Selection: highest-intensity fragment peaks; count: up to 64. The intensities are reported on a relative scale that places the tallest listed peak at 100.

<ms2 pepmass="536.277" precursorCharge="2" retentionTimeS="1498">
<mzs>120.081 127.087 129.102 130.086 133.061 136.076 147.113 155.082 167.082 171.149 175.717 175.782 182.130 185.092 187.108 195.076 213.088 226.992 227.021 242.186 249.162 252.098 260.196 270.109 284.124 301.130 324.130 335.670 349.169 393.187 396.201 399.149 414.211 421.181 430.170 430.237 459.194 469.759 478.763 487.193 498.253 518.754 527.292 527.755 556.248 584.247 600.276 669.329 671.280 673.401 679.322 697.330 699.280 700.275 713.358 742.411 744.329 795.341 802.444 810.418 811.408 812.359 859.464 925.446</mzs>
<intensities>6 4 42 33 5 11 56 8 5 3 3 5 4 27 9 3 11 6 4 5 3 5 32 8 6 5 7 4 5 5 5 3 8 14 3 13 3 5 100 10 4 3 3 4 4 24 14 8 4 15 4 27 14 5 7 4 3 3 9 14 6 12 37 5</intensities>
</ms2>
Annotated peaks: 147.113 = y1; 260.196 = y2; 673.401 = y5; 802.444 = y6; 859.464 = y7; 430.237 = y7++; 478.763 = y8++; 213.088 = b2; 270.109 = b3; 399.149 = b4; 699.280 = b6; 812.359 = b7; 925.446 = b8; 129.102 = y1-H2O; 130.086 = y1-NH3; 242.186 = y2-H2O; 469.759 = y8-H2O++; 195.076 = b2-H2O; 252.098 = b3-H2O; 185.092 = a2; 671.280 = a6; 527.755 = parent-NH3++; 127.087 = internal PG-CO; 155.082 = internal PG; 284.124 = internal PGE; 301.130 = internal HY; 324.130 = internal GEH; 414.211 = internal HYI; 421.181 = internal PGEH; 430.170 = internal EHY; 487.193 = internal GEHY; 584.247 = internal PGEHY; 697.330 = internal PGEHYI; 136.076 = imm. Y
Proposed sequence: DPGEHYILK (very strong)
Mods: none; Molecular formula: C49H74N12O15; Monoisotopic mass: 1070.5397 Da; Bond coverage: 7 of 8; Protein's organism: Homo sapiens; Specificity: one end was not made by the enzyme; Residues the ladder does not order: H5-Y6

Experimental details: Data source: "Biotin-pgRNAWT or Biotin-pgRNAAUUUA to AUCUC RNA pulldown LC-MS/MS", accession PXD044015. The material is from Homo sapiens. Recorded for this sample: material: cell lysate; extract: RNA pulldown eluate (biotinylated pgRNA bait). Peptides were produced with trypsin as the protease. Spectra were recorded on Orbitrap Exploris 480 using HCD fragmentation.